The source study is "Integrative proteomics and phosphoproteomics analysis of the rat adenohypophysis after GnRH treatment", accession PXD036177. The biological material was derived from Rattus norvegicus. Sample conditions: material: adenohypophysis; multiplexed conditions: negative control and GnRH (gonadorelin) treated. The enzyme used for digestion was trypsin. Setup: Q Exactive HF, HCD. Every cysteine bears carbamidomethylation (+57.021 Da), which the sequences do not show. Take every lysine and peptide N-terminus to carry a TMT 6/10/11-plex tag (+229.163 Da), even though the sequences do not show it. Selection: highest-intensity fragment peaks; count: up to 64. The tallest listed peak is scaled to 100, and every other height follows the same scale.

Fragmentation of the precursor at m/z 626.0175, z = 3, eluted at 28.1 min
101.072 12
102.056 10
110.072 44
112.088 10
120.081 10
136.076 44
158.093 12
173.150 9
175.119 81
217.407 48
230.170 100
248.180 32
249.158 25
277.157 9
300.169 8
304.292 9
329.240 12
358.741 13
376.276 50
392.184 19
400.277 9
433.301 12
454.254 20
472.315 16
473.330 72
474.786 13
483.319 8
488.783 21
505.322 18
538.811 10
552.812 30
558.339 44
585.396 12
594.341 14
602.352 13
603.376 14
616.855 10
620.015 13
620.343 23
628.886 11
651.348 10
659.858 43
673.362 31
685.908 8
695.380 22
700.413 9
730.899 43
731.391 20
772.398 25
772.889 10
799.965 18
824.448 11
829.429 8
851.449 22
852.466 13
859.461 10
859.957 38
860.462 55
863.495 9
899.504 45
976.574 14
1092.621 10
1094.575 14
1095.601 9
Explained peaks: {"Q immonium": 101.07, "E immonium": 102.06, "R-NH3 immonium": 112.09, "y(1)-NH3": 158.09, "y(1)": 175.12, "cleaved tag": 230.17, "y(3)-NH3": 300.17, "b(2)^2": 358.74, "b(4)^2": 488.78, "b(5)^2": 552.81, "y(6)": 558.34, "b(6)^2": 602.35, "p-H2O^3": 620.02, "p-NH3^3": 620.34, "b(7)-NH3^2": 651.35, "b(7)^2": 659.86, "y(7)": 673.36, "b(8)^2": 695.38, "b(9)^2": 730.90}
Matches: {"KEMEQVDAAVAAR": "99%"}
Modified residues: only the fixed ones
Calculated monoisotopic mass: 1875.0290 Da
Precursor mass error: +0.9 ppm
Share of listed intensity explained: 38%
Cleavages seen: 8 of 12
Source protein: Small G protein signaling modulator 2 (Sgsm2, A0A0U1RS33)
Precursor neutral mass: 1875.031 Da
Residues the ladder does not order: K1-E2, M3-E4, V10-A12